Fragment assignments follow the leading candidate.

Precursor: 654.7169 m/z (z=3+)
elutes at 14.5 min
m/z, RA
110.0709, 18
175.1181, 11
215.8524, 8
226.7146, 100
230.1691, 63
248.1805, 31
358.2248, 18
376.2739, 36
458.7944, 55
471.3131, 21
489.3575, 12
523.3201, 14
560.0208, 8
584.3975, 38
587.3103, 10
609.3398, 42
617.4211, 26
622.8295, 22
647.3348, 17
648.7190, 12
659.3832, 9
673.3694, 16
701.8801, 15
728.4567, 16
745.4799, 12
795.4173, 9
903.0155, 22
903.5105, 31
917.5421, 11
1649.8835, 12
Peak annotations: y1 +K(tmt) at 376.2739 | y2 +L at 489.3575 | y4 +GA at 617.4211 | y5 +Q at 745.4799 | b4++ at 458.7944 | b5++ +E at 523.3201 | b7++ +GD at 609.3398 | b8++ +Q at 673.3694 | b9++ +G at 701.8801 | y5-NH3 at 728.4567 | prec-H2O+++ at 648.7190 | cleaved tag at 230.1691
Interpretation: (tmt)-K(tmt)TLDEGDQGALK(tmt) (confidence 99%)
Modified residues: a TMT 6/10/11-plex tag on the N-terminus, a TMT 6/10/11-plex tag on K1 and a TMT 6/10/11-plex tag on K12; Molecular formula: C77[13C]12H151N18[15N]3O27; Calculated mass: 1961.1402 Da; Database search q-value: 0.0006

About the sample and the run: Organism(s): Arabidopsis thaliana. Conditions of this sample: material: whole seedlings. The protease used was trypsin. Run on Q Exactive, fragmented with HCD.